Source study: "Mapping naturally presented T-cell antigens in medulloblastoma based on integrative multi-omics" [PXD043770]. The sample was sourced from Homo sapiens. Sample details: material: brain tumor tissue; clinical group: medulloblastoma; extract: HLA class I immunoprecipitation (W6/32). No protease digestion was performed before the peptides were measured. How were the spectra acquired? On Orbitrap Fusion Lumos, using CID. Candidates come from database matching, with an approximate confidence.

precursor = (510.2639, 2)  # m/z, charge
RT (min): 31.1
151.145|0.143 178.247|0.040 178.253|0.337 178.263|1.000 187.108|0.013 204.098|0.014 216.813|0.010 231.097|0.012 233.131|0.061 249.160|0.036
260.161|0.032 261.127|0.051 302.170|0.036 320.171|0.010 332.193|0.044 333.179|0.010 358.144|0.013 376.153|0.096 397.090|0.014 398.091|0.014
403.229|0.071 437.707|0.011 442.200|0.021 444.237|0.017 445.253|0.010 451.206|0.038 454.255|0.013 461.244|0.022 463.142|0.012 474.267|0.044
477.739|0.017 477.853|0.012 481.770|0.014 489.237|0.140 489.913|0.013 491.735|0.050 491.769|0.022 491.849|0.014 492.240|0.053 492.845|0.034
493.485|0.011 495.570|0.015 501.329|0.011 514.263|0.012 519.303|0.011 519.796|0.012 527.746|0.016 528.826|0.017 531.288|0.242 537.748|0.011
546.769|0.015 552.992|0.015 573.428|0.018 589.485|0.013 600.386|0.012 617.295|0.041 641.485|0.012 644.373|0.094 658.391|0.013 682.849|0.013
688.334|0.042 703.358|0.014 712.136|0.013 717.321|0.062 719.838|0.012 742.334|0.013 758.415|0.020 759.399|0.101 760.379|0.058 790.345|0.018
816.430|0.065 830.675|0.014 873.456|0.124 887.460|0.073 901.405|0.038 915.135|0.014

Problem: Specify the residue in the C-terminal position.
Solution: N, that is, asparagine.

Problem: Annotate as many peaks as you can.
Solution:
- y2+, 204.098
- a2+, 233.131
- b2+, 261.127
- y3+, 332.193
- b3-H2O+, 358.144
- b3+, 376.153
- y4+, 403.229
- b9++, 444.237
- a4+, 461.244
- y5+, 474.267
- b4+, 489.237
- y6-NH3+, 514.263
- y6+, 531.288
- b6+, 617.295
- y7+, 644.373
- b7+, 688.334
- y8+, 759.399
- b8+, 816.430
- b9+, 887.460

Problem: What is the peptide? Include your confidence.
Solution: M(ox)LDLGAAKAN 99%

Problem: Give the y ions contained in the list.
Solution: y2, y3, y4, y5, y6, y7 and y8.